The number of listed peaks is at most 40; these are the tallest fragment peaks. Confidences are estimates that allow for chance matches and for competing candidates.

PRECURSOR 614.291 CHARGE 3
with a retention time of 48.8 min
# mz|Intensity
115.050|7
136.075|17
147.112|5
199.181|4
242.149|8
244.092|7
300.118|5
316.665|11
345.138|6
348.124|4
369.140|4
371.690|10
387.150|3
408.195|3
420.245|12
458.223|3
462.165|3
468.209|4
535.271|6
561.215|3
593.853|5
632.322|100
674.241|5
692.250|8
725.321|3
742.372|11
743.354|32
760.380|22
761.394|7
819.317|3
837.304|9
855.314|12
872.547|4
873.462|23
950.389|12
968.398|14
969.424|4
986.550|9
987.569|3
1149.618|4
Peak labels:
147.112: y1
420.245: y4
535.271: y5
632.322: y6
316.665: y6++
760.380: y7
873.462: y8
986.550: y9
1149.618: y10
115.050: b2
244.092: b3
345.138: b4
561.215: b6
692.250: b7
855.314: b8
968.398: b9
742.372: y7-H2O
743.354: y7-NH3
371.690: y7-H2O++
674.241: b7-H2O
837.304: b8-H2O
950.389: b9-H2O
242.149: IQ internal
300.118: PDS internal
348.124: SEM internal
387.150: PDSS internal
408.195: MYL internal
136.075: imm Y
Match: GGETSEMYLIQPDSSVK
Confidence in the match: 99%
Modifications: none
Molecular formula: C78H125N19O30S
Monoisotopic mass: 1839.8560 Da
Intensity explained: 89%
Bonds covered: 12 of 16
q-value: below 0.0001
Protein: Fibrinogen beta chain (FGB, P02675)
Residues: 248-264
Neutral mass: 1839.851 Da

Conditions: Sample organism: Homo sapiens. Recorded for this sample: material: colon biopsy tissue; clinical group: severe ulcerative colitis; treatment: none (no infliximab history). Proteins were proteolysed with trypsin. Tandem mass spectra were obtained on Orbitrap Exploris 480 by means of HCD fragmentation.